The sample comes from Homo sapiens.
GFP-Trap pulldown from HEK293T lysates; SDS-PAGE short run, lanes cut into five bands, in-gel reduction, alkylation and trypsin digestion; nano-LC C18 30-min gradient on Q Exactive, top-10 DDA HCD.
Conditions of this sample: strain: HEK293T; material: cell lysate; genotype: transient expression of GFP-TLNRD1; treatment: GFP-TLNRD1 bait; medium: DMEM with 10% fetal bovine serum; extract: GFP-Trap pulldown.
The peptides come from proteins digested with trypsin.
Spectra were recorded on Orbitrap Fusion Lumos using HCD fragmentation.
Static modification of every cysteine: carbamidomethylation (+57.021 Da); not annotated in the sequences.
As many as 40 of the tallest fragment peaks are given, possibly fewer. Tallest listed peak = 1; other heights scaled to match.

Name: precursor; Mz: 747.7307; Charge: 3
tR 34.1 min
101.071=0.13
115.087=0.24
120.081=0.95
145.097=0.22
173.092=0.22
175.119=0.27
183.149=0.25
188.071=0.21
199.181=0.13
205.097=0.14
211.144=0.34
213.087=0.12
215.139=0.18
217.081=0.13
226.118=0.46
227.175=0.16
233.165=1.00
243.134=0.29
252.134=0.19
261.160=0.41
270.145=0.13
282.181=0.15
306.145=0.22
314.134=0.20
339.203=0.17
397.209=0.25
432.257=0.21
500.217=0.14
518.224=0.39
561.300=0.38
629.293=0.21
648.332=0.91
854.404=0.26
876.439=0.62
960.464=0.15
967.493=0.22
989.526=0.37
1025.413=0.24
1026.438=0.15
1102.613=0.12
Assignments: immonium Q 101.071, a2 145.097, b2 173.092, y1 175.119, b3-H2O 252.134, b3 270.145, int PLA 282.181, int PQL 339.203, int PLAD 397.209, y4 432.257, y5 561.300, int PLADMT 629.293, y6 648.332, y8 876.439, y9 989.526, y10 1102.613
ID: ATPLADMTPQLLLEVSQ[Deamidated]GLSR (confidence 0.90)
PTMs: deamidation on Q17
Elemental formula: C97H165N25O33S
Calculated mass: 2240.1722 Da
Precursor error: -0.9 ppm
Protein: Talin rod domain-containing protein 1 (TLNRD1, Q9H1K6)
Location: 169-189
Precursor neutral mass: 2240.170 Da
Residues the ladder does not order: A1-T2, L4-L11, E14-V15, G18-S20